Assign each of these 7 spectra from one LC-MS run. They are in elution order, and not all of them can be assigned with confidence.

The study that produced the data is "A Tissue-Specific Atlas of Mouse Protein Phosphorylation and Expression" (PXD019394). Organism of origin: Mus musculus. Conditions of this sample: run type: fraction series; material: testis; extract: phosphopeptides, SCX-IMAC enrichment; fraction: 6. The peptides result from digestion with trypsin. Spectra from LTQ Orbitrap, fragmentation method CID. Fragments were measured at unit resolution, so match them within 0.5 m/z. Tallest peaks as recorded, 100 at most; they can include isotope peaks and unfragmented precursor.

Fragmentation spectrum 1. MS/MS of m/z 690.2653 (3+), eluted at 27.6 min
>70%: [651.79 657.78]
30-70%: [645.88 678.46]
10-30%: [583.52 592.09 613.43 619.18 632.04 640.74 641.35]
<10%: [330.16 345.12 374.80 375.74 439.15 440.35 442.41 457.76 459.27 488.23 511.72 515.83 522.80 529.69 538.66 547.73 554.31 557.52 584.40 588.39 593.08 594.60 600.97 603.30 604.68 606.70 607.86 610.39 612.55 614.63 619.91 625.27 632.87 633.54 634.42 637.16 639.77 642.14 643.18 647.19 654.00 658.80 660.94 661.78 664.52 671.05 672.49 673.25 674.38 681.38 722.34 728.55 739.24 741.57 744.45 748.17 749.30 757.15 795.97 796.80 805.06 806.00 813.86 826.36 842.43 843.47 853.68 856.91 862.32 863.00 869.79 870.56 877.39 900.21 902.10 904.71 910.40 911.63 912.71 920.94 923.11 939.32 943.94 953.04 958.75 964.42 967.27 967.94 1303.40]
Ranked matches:
#1 EVRVES[Phospho]TSGS[Phospho]EC[Carbamidomethyl]ENPTK 30%
#2 EVRVES[Phospho]TS[Phospho]GSEC[Carbamidomethyl]ENPTK 20%
#3 EVRVEST[Phospho]SGS[Phospho]EC[Carbamidomethyl]ENPTK 10%
#4 EVRVEST[Phospho]S[Phospho]GSEC[Carbamidomethyl]ENPTK 10%
The site of the modification is ambiguous.
What each peak is (first sequence): 657.78 is precursor-H3PO4+++ | 641.35 is y(16)-H2O+++ | 613.43 is b(5) | 863.00 is b(14)++ | 612.55 is b(11)-H3PO4++ | 459.27 is y(4) | 813.86 is b(14)-H3PO4++ | 345.12 is y(3) | 748.17 is y(6) | 877.39 is y(7) | 749.30 is y(6) isotope | 862.32 is b(15)-H3PO4++ | 920.94 is y(15)++

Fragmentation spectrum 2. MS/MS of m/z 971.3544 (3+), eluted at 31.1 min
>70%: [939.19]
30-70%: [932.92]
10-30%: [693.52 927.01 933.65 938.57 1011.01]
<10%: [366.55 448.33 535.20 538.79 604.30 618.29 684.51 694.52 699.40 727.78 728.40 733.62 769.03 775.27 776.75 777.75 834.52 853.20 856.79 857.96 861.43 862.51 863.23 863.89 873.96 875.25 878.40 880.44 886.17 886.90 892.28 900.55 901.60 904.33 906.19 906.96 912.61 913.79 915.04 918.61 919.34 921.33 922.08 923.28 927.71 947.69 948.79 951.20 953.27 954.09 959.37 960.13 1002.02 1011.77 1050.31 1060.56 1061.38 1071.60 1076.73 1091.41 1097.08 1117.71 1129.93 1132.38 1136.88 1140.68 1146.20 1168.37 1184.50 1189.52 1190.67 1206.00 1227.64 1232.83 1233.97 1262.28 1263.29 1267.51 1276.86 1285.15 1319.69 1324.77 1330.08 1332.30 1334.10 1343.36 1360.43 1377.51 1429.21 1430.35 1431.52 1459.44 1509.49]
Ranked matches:
#1 GTSDSSSGNVS[Phospho]EGDS[Phospho]PPDSQEDTFHGR 98%
Modified residues: phosphorylation on S11 and phosphorylation on S15; Error: -1.4 ppm; Bond coverage: 8 of 26
What each peak is: 939.19 is precursor-H3PO4+++ | 693.52 is y(12)++ | 927.01 is y(16)++ | 1011.01 is y(17)++ | 776.75 is y(13)++ | 1189.52 is y(21)++ | 953.27 is b(19)-H2O++ | 1097.08 is y(20)-H3PO4++ | 1227.64 is y(23)-H3PO4++ | 875.25 is b(10)-NH3 | 1140.68 is y(21)-H3PO4++ | 1146.20 is y(20)++ | 538.79 is y(9)++ | 892.28 is b(10) | 1334.10 is y(24)++

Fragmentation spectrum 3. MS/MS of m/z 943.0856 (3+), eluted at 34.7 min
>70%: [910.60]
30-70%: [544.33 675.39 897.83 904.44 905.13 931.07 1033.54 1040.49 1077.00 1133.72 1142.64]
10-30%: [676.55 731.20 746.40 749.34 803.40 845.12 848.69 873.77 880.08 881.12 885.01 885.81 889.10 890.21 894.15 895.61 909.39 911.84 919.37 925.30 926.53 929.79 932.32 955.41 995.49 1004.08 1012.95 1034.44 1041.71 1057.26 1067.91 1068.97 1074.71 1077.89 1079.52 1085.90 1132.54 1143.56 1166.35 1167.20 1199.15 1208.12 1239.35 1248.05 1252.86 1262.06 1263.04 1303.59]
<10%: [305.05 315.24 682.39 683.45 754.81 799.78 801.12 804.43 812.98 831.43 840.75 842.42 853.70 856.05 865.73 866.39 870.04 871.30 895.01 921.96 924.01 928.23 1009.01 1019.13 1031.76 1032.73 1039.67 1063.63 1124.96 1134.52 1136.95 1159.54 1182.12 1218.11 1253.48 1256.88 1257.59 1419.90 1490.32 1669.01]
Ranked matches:
#1 SEGTT[Phospho]PEKNAASQQDAVTEGAMPAATGK 55%
#2 S[Phospho]EGTTPEKNAASQQDAVTEGAMPAATGK 25%
#3 SEGT[Phospho]TPEKNAASQQDAVTEGAMPAATGK 15%
The site of the modification is ambiguous.
What each peak is (first sequence): 910.60 is precursor-H3PO4+++ | 544.33 is y(6) | 897.83 is b(17)++ | 1133.72 is b(22)-H2O++ | 1033.54 is y(11) | 1077.00 is b(21)++ | 1142.64 is b(22)++ | 675.39 is y(7) | 1004.08 is b(19)-H2O++ | 1012.95 is b(19)++ | 746.40 is y(8) | 803.40 is y(9) | 926.53 is b(9)-H3PO4 | 1132.54 is y(12) | 1303.59 is b(26)-H2O++ | 848.69 is b(16)++ or b(17)-H3PO4++ | 1262.06 is b(25)++ | 1034.44 is y(11) isotope | 676.55 is y(7) isotope | 812.98 is b(15)++ | 831.43 is y(17)++ | 1253.48 is b(12) | 804.43 is y(9) isotope | 1136.95 is y(23)++ | 305.05 is y(3) | 1182.12 is b(23)-H2O++

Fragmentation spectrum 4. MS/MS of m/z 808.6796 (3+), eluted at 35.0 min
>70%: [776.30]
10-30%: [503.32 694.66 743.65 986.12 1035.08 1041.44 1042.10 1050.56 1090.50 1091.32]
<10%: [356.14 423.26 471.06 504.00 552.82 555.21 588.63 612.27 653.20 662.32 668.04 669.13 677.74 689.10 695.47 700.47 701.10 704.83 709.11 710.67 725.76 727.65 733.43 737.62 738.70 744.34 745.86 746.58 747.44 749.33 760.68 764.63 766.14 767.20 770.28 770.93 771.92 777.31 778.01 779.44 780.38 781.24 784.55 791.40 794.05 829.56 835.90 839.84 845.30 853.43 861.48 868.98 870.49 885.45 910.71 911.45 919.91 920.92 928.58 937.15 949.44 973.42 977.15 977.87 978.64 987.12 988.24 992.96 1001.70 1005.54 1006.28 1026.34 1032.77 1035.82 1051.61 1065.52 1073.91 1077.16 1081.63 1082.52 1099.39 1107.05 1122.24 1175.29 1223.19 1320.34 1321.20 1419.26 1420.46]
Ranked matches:
#1 LLEDS[Phospho]ES[Phospho]GEEAVGSNGSSLQKK 99%
Modified residues: phosphorylation on S5 and phosphorylation on S7; Error: +1.1 ppm; Bond coverage: 8 of 21
What each peak is: 776.30 is precursor-H3PO4+++ | 986.12 is y(19)-H3PO4++ | 1090.50 is b(21)-H3PO4++ or y(20)-H2O++ | 503.32 is y(10)++ | 1035.08 is y(19)++ | 1050.56 is y(20)-H3PO4++ | 738.70 is b(13)++ | 977.87 is y(18)++ | 928.58 is y(18)-H3PO4++ | 829.56 is y(16)++ | 780.38 is y(16)-H3PO4++ | 1099.39 is y(20)++ | 1005.54 is y(10) | 745.86 is y(15)++ | 1321.20 is b(11) isotope | 1320.34 is b(11)

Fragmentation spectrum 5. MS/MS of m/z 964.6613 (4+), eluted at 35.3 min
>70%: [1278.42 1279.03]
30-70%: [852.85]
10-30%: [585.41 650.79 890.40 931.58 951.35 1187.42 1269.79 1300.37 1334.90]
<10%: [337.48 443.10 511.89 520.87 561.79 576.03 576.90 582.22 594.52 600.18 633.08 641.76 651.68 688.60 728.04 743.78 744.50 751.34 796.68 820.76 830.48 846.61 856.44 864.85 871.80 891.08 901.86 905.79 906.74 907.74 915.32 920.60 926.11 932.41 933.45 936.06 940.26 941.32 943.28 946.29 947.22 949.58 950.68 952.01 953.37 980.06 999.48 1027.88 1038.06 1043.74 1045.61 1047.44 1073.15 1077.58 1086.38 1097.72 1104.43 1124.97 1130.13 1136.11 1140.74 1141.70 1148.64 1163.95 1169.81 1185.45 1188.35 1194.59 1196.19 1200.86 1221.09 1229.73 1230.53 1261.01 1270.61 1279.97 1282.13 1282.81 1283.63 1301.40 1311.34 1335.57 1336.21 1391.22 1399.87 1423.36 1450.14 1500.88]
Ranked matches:
#1 QADVADQQTTELPAENGETENQS[Phospho]PASEEEKEAKSD 50%
#2 QADVADQQTTELPAENGETENQSPAS[Phospho]EEEKEAKSD 20%
#3 QADVADQQTTELPAENGETENQSPASEEEKEAKS[Phospho]D 20%
The site of the modification is ambiguous.
What each peak is (first sequence): 1278.42 is y(23)++ | 852.85 is y(23)+++ | 1187.42 is b(11) | 890.40 is y(24)+++ | 1300.37 is b(12) | 1334.90 is y(24)++ | 650.79 is b(12)++ | 1073.15 is y(19)++ | 1450.14 is y(26)++ | 1188.35 is b(11) isotope | 1301.40 is b(12) isotope | 1130.13 is y(20)++ | 856.44 is b(8) | 980.06 is y(17)++ | 600.18 is b(6) | 582.22 is b(6)-H2O | 1194.59 is y(21)++

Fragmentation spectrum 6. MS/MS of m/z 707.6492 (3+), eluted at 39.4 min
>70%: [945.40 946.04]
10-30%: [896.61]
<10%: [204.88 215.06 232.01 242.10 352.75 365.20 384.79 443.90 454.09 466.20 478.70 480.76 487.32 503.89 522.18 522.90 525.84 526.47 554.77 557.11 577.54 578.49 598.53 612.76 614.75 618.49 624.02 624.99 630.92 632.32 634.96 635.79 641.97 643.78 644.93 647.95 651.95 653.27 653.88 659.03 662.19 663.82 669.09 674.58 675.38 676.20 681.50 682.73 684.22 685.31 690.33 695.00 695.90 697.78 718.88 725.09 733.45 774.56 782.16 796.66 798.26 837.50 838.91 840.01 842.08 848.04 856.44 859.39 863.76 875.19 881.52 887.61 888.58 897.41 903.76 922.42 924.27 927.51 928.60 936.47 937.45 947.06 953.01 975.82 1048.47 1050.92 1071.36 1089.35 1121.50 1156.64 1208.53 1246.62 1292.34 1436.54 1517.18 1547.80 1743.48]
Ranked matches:
#1 AC[Carbamidomethyl]PDLQLS[Phospho]ATSISS[Phospho]GPTKK 15%
#2 AC[Carbamidomethyl]PDLQLSATS[Phospho]ISS[Phospho]GPTKK 10%
#3 AC[Carbamidomethyl]PDLQLS[Phospho]ATSIS[Phospho]SGPTKK 10%
#4 AC[Carbamidomethyl]PDLQLS[Phospho]ATSISSGPT[Phospho]KK 10%
The site of the modification is ambiguous.
What each peak is (first sequence): 945.40 is y(17)++ | 896.61 is y(17)-H3PO4++ | 630.92 is y(17)+++ | 675.38 is precursor-H3PO4+++ | 936.47 is y(17)-H2O++ | 232.01 is b(2) | 669.09 is b(12)++ | 684.22 is y(18)+++

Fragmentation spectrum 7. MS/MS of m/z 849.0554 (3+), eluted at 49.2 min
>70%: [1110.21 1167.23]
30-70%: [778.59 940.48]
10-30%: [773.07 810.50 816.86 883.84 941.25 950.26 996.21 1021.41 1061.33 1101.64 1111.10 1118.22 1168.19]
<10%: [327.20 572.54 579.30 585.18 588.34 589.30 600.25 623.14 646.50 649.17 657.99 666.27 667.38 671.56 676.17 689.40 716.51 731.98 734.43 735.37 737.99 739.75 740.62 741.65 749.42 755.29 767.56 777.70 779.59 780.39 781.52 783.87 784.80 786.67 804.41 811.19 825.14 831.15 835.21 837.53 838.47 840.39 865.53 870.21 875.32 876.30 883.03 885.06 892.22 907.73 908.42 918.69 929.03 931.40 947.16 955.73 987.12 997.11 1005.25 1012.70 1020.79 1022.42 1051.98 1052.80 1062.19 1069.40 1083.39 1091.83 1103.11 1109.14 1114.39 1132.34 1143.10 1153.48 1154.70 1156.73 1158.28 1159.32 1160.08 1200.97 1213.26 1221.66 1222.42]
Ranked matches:
#1 LVNPLELGNSS[Phospho]S[Phospho]QDEITTPSRK 30%
#2 LVNPLELGNS[Phospho]SS[Phospho]QDEITTPSRK 25%
#3 LVNPLELGNS[Phospho]S[Phospho]SQDEITTPSRK 20%
The site of the modification is ambiguous.
What each peak is (first sequence): 1110.21 is y(19)++ | 1167.23 is y(20)++ | 778.59 is y(20)+++ | 940.48 is y(16)++ | 883.84 is y(15)++ | 1118.22 is y(20)-H3PO4++ | 950.26 is b(9) | 1061.33 is y(18)++ | 588.34 is y(5) | 666.27 is b(6) | 689.40 is y(6) | 327.20 is b(3) | 667.38 is b(6) isotope